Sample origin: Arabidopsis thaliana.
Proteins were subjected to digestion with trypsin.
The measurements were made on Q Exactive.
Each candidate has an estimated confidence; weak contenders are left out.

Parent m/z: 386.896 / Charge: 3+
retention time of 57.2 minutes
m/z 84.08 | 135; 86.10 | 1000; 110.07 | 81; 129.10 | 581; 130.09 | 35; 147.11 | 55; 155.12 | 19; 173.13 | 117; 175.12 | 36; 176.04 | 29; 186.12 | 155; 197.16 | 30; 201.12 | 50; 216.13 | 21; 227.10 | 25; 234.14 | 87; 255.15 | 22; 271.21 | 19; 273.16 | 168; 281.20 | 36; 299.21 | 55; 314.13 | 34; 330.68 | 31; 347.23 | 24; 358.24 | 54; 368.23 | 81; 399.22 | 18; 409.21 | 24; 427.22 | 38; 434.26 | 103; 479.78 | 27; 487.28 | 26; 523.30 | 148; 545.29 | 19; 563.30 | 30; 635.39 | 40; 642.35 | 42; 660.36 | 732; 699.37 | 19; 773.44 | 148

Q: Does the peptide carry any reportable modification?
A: No, there is none to report.

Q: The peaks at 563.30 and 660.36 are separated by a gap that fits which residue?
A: gap=97.06; residue=proline (P); residue mass=97.05

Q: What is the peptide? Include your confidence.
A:
  LSGKIPESLSK (prob. 99%)

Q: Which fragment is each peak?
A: {"immonium K-NH3": 84.08, "immonium L/I": 86.10, "y1-H2O": 129.10, "y1-NH3": 130.09, "y1": 147.11, "a2": 173.13, "internal-GK": 186.12, "b2": 201.12, "y2-H2O": 216.13, "internal-PE": 227.10, "y2": 234.14, "internal-SGK-H2O": 255.15, "internal-SGK": 273.16, "internal-GKI": 299.21, "internal-PES": 314.13, "y6²⁺": 330.68, "y3": 347.23, "b4-H2O": 368.23, "internal-IPES": 427.22, "y4": 434.26, "y9²⁺": 479.78, "y10²⁺": 523.30, "y5-H2O": 545.29, "y5": 563.30, "y6-H2O": 642.35, "y6": 660.36, "y7": 773.44}